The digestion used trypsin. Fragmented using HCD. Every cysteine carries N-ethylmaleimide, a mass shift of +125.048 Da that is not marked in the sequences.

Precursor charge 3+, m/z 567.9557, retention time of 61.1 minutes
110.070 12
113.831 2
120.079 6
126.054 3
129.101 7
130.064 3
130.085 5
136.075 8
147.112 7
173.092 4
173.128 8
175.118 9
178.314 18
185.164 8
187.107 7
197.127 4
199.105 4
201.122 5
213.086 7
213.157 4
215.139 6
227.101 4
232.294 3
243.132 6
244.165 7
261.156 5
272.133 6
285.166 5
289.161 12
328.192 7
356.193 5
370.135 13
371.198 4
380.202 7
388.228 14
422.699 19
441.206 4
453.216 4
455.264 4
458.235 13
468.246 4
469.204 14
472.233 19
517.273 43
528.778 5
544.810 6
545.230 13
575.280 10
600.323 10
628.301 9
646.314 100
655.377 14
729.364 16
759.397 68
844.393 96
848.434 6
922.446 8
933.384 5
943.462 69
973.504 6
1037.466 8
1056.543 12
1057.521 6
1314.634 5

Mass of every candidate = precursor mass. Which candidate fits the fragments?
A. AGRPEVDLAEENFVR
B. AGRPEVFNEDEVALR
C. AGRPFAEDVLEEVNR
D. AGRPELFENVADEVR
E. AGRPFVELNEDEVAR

C fits best.

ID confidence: almost certain
Labelled peaks:
m/z 646.314: y5
m/z 844.393: b8
m/z 943.462: b9
m/z 759.397: y6
m/z 517.273: y4
m/z 472.233: b9²⁺
m/z 422.699: b8²⁺
m/z 729.364: b7
m/z 388.228: y3
m/z 289.161: y2
m/z 1056.543: b10
m/z 600.323: b6
m/z 628.301: y5-H2O
m/z 175.118: y1
m/z 185.164: VL-CO internal
m/z 380.202: y6²⁺
m/z 120.079: imm(F)
m/z 215.139: LE-CO internal
m/z 272.133: y2-NH3
m/z 243.132: LE internal
m/z 1314.634: b12
m/z 528.778: b10²⁺
m/z 285.166: b3
m/z 213.157: VL internal